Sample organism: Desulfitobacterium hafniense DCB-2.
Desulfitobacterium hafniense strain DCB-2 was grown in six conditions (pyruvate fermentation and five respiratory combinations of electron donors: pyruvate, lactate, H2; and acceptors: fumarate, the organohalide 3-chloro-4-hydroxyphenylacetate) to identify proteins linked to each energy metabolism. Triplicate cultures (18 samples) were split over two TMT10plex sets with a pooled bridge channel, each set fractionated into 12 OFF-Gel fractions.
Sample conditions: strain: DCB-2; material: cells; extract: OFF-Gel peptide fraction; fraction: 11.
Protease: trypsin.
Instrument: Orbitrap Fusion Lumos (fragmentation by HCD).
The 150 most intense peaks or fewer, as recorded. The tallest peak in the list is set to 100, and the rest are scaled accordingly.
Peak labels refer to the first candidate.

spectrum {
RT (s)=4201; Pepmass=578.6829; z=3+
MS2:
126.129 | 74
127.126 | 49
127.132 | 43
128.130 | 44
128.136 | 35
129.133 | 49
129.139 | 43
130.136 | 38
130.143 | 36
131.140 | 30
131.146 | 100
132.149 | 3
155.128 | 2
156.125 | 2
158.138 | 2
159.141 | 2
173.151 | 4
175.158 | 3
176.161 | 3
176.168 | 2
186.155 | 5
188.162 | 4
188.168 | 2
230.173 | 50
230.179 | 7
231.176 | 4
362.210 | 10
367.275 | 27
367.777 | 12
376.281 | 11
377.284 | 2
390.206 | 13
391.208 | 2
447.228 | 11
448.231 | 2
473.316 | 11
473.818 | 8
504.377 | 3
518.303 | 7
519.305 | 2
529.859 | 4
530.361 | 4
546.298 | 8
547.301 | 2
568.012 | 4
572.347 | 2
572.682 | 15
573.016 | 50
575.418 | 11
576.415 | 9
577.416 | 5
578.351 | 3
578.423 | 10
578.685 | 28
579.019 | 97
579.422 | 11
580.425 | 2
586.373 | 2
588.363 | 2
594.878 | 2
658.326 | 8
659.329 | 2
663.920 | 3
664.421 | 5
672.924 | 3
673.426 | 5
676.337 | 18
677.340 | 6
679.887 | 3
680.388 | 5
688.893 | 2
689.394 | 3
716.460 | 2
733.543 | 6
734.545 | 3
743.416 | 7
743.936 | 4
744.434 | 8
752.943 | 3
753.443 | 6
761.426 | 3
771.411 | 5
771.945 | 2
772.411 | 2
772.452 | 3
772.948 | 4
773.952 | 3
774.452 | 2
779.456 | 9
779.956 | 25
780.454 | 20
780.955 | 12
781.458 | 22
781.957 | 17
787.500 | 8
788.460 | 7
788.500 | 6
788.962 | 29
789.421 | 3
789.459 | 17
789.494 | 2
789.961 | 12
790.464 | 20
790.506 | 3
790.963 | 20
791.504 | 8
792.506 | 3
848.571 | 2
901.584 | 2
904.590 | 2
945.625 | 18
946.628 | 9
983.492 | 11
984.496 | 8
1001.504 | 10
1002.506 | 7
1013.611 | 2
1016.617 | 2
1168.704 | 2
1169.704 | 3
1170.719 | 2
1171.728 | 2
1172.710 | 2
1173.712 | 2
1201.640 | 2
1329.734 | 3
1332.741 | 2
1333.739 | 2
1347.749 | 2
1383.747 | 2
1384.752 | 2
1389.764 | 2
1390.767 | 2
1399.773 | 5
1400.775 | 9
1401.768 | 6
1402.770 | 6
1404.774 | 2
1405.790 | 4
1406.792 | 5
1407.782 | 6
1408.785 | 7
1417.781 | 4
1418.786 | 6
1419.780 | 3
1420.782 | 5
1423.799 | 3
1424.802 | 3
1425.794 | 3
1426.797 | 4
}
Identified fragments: no ion series assigned
Best candidate: no peptide assigned